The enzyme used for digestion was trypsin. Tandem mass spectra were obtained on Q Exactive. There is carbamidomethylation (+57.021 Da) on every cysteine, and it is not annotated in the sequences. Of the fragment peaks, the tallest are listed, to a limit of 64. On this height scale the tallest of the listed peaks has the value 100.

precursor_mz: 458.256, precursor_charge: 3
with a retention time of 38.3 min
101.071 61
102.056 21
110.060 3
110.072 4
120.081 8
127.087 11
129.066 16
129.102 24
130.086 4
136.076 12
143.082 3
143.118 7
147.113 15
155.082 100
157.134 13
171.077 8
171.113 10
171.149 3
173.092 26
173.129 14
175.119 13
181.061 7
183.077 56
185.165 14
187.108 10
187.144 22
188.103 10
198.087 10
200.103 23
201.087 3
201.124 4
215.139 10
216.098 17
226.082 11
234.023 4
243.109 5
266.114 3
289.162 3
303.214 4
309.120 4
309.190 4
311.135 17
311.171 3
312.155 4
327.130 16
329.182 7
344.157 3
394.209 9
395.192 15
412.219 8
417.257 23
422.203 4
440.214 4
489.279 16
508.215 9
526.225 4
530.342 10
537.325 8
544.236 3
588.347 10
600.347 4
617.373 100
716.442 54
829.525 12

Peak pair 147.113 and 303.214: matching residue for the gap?
For a gap of 156.101, the match is arginine (R), with residue mass 156.101.

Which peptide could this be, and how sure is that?
EAQNTLVSINRK (prob. 0.99)

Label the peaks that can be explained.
[(147.113, "y1"), (303.214, "y2"), (417.257, "y3"), (530.342, "y4"), (617.373, "y5"), (309.190, "y5++"), (716.442, "y6"), (829.525, "y7"), (201.087, "b2"), (544.236, "b5"), (129.102, "y1-H2O"), (130.086, "y1-NH3"), (600.347, "y5-NH3"), (183.077, "b2-H2O"), (311.135, "b3-H2O"), (526.225, "b5-H2O"), (102.056, "a1"), (173.092, "a2"), (311.171, "int. NTL-H2O"), (329.182, "int. NTL"), (344.157, "int. QNT"), (101.071, "imm Q")]

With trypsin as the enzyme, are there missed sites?
Cleavage did not occur after R11; the total is 1.

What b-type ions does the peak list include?
b2 and b5.